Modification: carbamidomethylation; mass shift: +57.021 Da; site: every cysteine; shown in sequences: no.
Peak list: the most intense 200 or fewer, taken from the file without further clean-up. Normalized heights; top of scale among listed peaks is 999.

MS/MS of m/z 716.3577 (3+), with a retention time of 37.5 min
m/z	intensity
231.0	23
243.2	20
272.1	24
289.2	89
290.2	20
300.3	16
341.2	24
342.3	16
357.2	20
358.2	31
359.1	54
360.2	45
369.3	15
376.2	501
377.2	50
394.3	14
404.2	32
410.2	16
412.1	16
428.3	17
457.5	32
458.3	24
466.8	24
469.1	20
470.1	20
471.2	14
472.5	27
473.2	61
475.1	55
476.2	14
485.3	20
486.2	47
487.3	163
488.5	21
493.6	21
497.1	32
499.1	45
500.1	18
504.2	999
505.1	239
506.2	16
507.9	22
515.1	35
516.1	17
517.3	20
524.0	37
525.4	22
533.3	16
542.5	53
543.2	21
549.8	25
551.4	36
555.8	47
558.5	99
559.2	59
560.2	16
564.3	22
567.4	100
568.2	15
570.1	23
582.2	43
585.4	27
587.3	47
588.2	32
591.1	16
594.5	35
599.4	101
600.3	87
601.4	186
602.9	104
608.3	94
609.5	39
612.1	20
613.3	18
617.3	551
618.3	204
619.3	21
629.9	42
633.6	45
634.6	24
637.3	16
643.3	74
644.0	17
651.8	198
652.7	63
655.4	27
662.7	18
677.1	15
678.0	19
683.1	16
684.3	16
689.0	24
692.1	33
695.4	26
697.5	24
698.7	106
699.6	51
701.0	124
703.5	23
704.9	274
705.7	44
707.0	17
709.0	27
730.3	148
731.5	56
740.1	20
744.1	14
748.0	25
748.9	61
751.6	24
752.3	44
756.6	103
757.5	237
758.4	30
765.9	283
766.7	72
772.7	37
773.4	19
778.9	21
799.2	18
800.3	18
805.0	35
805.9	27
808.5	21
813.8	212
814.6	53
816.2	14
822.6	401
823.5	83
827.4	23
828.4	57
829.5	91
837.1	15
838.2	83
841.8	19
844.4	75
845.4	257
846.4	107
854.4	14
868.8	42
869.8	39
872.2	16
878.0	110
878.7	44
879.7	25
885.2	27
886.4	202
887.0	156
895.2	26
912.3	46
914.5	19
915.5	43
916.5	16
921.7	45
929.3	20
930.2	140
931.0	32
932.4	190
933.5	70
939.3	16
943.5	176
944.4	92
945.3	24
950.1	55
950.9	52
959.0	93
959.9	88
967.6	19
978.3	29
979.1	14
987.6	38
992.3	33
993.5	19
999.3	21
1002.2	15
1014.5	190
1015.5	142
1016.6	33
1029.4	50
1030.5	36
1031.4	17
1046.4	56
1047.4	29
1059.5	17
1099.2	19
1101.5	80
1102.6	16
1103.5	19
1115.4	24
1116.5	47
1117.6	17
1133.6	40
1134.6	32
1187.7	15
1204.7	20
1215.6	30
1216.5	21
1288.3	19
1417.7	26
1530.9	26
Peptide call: TEELNKEVASNSDLIQSNR (99%)
Elemental formula: C87H147N27O36 | Backbone bonds with an ion: 13 of 18 | Precursor neutral mass: 2146.051 Da | Order taken from the database: T1-E2, E3-L4, N5-E7, N18-R19
Explained peaks: 231.0 b2 | 272.1 y2-NH3 | 289.2 y2 | 376.2 y3 | 377.2 y3 M+1 | 473.2 b4 | 486.2 y4-H2O | 487.3 y4-NH3 | 504.2 y4 | 505.1 y4 M+1 | 567.4 y10++ | 599.4 b11-H2O++ or y5-H2O | 602.9 y11++ | 608.3 b11++ | 617.3 y5 | 618.3 y5 M+1 | 651.8 b12++ | 730.3 y6 | 765.9 b14++ | 822.6 b15++ | 838.2 y15++ | 844.4 b7 | 845.4 y7 | 846.4 y7 M+1 | 886.4 b16++ | 930.2 b17++ | 932.4 y8 | 933.5 y8 M+1 | 943.5 b8 | 944.4 b8 M+1 | 959.0 y17++ | 1014.5 b9 | 1015.5 b9 M+1 | 1046.4 y9 | 1047.4 y9 M+1 | 1101.5 b10 | 1102.6 b10 M+1 | 1133.6 y10 | 1134.6 y10 M+1 | 1215.6 b11 | 1216.5 b11 M+1 | 1417.7 b13

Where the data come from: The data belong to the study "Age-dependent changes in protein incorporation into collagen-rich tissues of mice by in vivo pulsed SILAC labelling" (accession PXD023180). The sample was prepared from Mus musculus. Sample details: treatment: pulsed SILAC heavy lysine diet. Digestion of the proteins employed trypsin. For these spectra the fragmentation method was CID. Low-resolution MS/MS; allow 0.5 m/z on fragment masses.